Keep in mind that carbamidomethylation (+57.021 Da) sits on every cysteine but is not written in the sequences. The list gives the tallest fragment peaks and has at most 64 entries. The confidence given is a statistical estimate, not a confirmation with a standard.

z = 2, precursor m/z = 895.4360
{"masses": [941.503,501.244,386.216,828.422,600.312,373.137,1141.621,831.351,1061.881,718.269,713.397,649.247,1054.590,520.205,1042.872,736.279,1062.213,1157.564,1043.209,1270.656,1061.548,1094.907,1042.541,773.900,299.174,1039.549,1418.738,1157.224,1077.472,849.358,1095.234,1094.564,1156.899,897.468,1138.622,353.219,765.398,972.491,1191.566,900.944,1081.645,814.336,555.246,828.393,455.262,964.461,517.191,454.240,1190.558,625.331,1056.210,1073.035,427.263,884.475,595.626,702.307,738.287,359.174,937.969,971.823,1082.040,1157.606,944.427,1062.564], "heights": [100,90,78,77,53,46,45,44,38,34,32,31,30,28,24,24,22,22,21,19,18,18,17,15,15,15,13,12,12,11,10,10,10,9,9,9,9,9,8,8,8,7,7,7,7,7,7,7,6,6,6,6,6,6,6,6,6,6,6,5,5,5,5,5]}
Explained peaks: y3 (386.216), y4 (501.244), y5 (600.312), y6 (713.397), y7 (828.422), y8 (941.503), y9 (1054.590), y10 (1141.621), y11 (1270.656), b3 (373.137), b4 (520.205), b5 (649.247), b6 (736.279), b7 (849.358), b9 (1077.472), b10 (1190.558), b6-18 (718.269), b7-18 (831.351), b8-18 (944.427), b10 iso1 (1191.566)
Call: DEQFESILDIVDPNR
Probability: 99%
Elemental formula: C77H120N20O29
Error: +2.5 ppm
Cleavages seen: 10 of 14
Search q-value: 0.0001
Residues the ladder does not order: D1-Q3, P13-R15

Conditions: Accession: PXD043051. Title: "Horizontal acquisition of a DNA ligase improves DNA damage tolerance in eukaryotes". Species: Adineta vaga. Experimental condition: material: whole animal soluble protein extract. The sample was digested using trypsin. The instrument used was timsTOF Pro.